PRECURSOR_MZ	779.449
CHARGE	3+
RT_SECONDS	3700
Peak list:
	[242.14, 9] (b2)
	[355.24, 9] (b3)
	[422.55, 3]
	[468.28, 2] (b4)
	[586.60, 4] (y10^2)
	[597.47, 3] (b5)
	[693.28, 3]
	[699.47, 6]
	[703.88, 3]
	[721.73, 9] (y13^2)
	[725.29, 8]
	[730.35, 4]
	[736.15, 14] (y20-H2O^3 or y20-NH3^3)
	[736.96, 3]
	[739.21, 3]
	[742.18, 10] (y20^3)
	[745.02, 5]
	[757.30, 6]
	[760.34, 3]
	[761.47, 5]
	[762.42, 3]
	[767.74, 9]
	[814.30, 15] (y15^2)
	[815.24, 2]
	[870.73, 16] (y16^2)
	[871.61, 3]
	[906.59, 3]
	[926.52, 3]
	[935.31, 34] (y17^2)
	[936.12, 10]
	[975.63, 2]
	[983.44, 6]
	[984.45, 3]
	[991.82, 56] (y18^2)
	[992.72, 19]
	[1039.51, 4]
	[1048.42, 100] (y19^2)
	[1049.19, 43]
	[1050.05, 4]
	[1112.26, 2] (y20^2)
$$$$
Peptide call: IQIIELNAGNVGRDANELLRK (prob. 99%)
Chemical formula: C100H174N32O32; Theoretical neutral mass: 2335.2972 Da; Bonds covered: 8 of 20; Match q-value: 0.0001; Stretches of unproven order: N7-A8, G9-V11, G12-K21

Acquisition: Conditions of this sample: organism: Azotobacter chroococcum; strain: NCIMB 8003; material: cells. The proteins were cleaved with trypsin. Which instrument and fragmentation? Orbitrap Fusion and CID. Fragment m/z values are accurate only to about 0.5.